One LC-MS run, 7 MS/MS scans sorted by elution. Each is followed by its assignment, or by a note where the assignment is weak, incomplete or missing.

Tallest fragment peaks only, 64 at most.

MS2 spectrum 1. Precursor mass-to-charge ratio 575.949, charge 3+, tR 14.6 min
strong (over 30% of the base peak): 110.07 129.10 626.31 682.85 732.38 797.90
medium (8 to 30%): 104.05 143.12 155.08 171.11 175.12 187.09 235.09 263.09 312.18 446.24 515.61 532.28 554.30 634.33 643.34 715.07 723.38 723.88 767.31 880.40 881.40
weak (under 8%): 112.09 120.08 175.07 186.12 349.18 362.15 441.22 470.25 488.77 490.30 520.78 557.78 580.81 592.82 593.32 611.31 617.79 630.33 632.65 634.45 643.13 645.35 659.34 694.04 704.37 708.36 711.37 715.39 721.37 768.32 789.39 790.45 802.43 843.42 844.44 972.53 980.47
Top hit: MMVIHRDTGMIEHR
Est. probability: 0.99
PTMs: none
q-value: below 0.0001
Neutral mass: 1724.825 Da
Fragment assignments: {"175.12": "y1", "312.18": "y2", "441.22": "y3", "554.30": "y4", "843.42": "y7", "557.78": "y9²⁺", "626.31": "y10²⁺", "682.85": "y11²⁺", "732.38": "y12²⁺", "797.90": "y13²⁺", "263.09": "b2", "362.15": "b3", "617.79": "y10-NH3²⁺", "723.38": "y12-H2O²⁺", "789.39": "y13-NH3²⁺", "235.09": "a2", "104.05": "imm. M", "110.07": "imm. H", "112.09": "imm. R-NH3", "723.88": "y12-H2O²⁺ 13C"}

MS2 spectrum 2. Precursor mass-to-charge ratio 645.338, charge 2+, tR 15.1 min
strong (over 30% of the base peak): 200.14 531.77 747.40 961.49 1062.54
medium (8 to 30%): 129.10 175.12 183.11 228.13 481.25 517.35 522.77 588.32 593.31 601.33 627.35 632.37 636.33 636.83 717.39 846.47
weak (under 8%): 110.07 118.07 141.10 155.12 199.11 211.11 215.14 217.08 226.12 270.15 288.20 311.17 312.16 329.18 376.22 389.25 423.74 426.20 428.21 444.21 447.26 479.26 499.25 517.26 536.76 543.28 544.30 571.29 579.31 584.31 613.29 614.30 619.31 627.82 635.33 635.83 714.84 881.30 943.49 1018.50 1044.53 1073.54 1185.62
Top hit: NLTDVDDKTIR
Est. probability: 0.99
PTMs: none
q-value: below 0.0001
Neutral mass: 1288.661 Da
Fragment assignments: {"175.12": "y1", "288.20": "y2", "389.25": "y3", "517.35": "y4", "632.37": "y5", "747.40": "y6", "846.47": "y7", "423.74": "y7²⁺", "961.49": "y8", "481.25": "y8²⁺", "1062.54": "y9", "531.77": "y9²⁺", "588.32": "y10²⁺", "228.13": "b2", "329.18": "b3", "444.21": "b4", "543.28": "b5", "943.49": "y8-H2O", "1044.53": "y9-H2O", "522.77": "y9-H2O²⁺", "579.31": "y10-H2O²⁺", "211.11": "b2-NH3", "311.17": "b3-H2O", "312.16": "b3-NH3", "426.20": "b4-H2O", "200.14": "a2", "636.33": "p-H2O²⁺", "636.83": "p-NH3²⁺", "215.14": "LT internal", "217.08": "TD internal"}

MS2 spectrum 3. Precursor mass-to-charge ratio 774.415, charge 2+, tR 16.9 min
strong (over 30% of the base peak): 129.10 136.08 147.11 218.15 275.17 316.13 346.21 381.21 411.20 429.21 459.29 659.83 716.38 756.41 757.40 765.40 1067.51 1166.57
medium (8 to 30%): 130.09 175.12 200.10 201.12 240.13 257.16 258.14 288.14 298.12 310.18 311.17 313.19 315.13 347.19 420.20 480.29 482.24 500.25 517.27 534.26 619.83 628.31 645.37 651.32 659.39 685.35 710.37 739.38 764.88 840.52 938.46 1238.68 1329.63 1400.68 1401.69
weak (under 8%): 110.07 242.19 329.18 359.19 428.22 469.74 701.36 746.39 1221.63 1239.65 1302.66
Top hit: RPPIFTKGPEDYK
Est. probability: 0.90
PTMs: none
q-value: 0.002
Neutral mass: 1546.815 Da
Fragment assignments: {"147.11": "y1", "310.18": "y2", "840.52": "b7", "1238.68": "b11", "619.83": "b11²⁺", "1401.69": "b12", "701.36": "b12²⁺", "129.10": "y1-H2O", "130.09": "y1-NH3", "1067.51": "y9-NH3", "534.26": "y9-NH3²⁺", "1221.63": "b11-NH3", "765.40": "p-H2O²⁺", "136.08": "imm. Y"}
Likely co-fragmented peptide: DLPPRTEEEVYAK, charge 2, m/z 773.89; its peaks: y2 218.15, y3 381.21, b8 938.46, b10 1166.57, b11 1329.63

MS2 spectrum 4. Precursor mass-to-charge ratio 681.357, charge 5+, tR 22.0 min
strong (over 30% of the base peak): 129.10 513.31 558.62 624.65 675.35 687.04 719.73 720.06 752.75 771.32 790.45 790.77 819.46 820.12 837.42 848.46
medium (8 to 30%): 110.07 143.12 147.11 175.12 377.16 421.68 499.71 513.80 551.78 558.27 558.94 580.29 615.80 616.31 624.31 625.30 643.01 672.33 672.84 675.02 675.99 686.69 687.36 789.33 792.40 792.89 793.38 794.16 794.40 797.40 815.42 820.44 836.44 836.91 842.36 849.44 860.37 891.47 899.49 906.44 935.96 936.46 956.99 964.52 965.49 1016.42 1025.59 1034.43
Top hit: ETDRETGASSLVVMEHKQELHPQVVIRDAK
Est. probability: 0.90
PTMs: none
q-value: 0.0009
Neutral mass: 3401.749 Da
Fragment assignments: {"147.11": "y1", "1025.59": "y9", "513.31": "y9²⁺", "643.01": "y16³⁺", "686.69": "y17³⁺", "719.73": "y18³⁺", "752.75": "y19³⁺", "790.45": "y20³⁺", "819.46": "y21³⁺", "848.46": "y22³⁺", "789.33": "b7", "860.37": "b8", "1034.43": "b10", "935.96": "b17²⁺", "624.31": "b17³⁺", "793.38": "b21³⁺", "129.10": "y1-H2O", "771.32": "b7-H2O", "842.36": "b8-H2O", "421.68": "b8-H2O²⁺", "1016.42": "b10-H2O", "110.07": "imm. H", "624.65": "b17³⁺ 13C", "720.06": "y18³⁺ 13C", "936.46": "b17²⁺ 13C"}

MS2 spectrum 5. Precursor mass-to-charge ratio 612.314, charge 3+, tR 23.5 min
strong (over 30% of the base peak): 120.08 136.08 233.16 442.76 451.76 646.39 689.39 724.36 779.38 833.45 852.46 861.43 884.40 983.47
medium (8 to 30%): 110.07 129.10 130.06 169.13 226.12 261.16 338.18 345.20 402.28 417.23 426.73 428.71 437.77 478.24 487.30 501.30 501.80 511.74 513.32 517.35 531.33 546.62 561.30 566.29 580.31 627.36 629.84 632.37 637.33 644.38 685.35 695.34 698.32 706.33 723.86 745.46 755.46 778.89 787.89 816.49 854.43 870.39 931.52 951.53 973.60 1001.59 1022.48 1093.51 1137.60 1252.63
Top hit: IFQGHDWVYGTEVRK
Est. probability: 0.75
Runners-up: LFQGHDWVYGTEVRK (confidence 0.20)
The sequence fits with Ile and with Leu.
Neutral mass: 1833.920 Da
Fragment assignments, taking the likeliest candidate: {"402.28": "y3", "531.33": "y4", "632.37": "y5", "689.39": "y6", "345.20": "y6²⁺", "852.46": "y7", "426.73": "y7²⁺", "951.53": "y8", "1137.60": "y9", "1252.63": "y10", "695.34": "y11²⁺", "723.86": "y12²⁺", "787.89": "y13²⁺", "861.43": "y14²⁺", "261.16": "b2", "698.32": "b6", "884.40": "b7", "983.47": "b8", "129.10": "y1-H2O", "513.32": "y4-H2O", "778.89": "y13-H2O²⁺", "779.38": "y13-NH3²⁺", "233.16": "a2", "110.07": "imm. H", "120.08": "imm. F", "136.08": "imm. Y", "724.36": "y12²⁺ 13C"}
Likely co-fragmented peptide: RATIANKFVPVAGGSAFK, charge 3, m/z 612.02; its peaks: y6 566.29, b6 627.36, y7 637.33, y9 833.45, b9 1001.59

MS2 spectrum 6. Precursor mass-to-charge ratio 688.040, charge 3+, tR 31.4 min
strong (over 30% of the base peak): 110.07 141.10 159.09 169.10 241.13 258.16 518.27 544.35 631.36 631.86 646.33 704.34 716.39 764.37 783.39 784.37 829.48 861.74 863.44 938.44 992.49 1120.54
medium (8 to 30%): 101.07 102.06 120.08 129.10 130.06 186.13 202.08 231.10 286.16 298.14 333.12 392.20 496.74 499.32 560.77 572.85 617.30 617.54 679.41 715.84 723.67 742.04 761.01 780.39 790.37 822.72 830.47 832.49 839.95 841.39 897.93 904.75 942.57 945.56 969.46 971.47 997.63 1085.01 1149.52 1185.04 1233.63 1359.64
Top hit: YFRPAEVEQLLGDPTKAK
Est. probability: 0.90
PTMs: none
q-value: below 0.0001
Neutral mass: 2061.098 Da
Fragment assignments: {"544.35": "y5", "716.39": "y7", "829.48": "y8", "942.57": "y9", "764.37": "b6", "863.44": "b7", "992.49": "b8", "496.74": "b8²⁺", "1120.54": "b9", "560.77": "b9²⁺", "1233.63": "b10", "129.10": "y1-H2O", "298.14": "PAE internal", "101.07": "imm. Q", "102.06": "imm. E", "120.08": "imm. F"}
Likely co-fragmented peptide: WVPAEGDTTINHAGWFWHQGQASR, charge 4, m/z 688.58; its peaks: b2 286.16, y5 518.27, y6 646.33, y7 783.39, y8 969.46, y11 1359.64

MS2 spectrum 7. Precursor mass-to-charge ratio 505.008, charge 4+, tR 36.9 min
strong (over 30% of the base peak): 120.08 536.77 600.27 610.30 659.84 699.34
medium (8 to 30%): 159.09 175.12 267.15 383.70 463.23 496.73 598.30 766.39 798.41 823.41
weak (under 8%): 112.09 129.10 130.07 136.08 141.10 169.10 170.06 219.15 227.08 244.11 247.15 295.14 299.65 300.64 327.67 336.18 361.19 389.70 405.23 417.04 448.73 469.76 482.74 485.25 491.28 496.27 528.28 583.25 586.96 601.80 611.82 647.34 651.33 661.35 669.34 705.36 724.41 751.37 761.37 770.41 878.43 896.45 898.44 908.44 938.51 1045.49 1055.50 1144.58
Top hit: VRDNDVVFFFNFRADR
Est. probability: 0.99
PTMs: none
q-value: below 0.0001
Neutral mass: 2016.003 Da
Fragment assignments: {"175.12": "y1", "361.19": "y3", "389.70": "y6²⁺", "463.23": "y7²⁺", "536.77": "y8²⁺", "610.30": "y9²⁺", "659.84": "y10²⁺", "485.25": "b4", "600.27": "b5", "300.64": "b5²⁺", "699.34": "b6", "798.41": "b7", "761.37": "y6-NH3", "908.44": "y7-NH3", "1055.50": "y8-NH3", "601.80": "y9-NH3²⁺", "120.08": "b2-NH3²⁺", "770.41": "a7", "219.15": "VF-CO internal", "247.15": "VF internal", "267.15": "FF-CO internal", "295.14": "FF internal", "112.09": "imm. R-NH3"}

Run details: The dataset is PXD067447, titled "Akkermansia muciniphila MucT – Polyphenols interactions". Material from Akkermansia muciniphila ATCC BAA-835 was analysed. Conditions of this sample: strain: MucT (ATCC BAA-835); material: cells; medium: basal medium; treatment: vehicle control; time: 12 h. The sample was digested using trypsin. How were the spectra acquired? On Orbitrap Exploris 480, using HCD.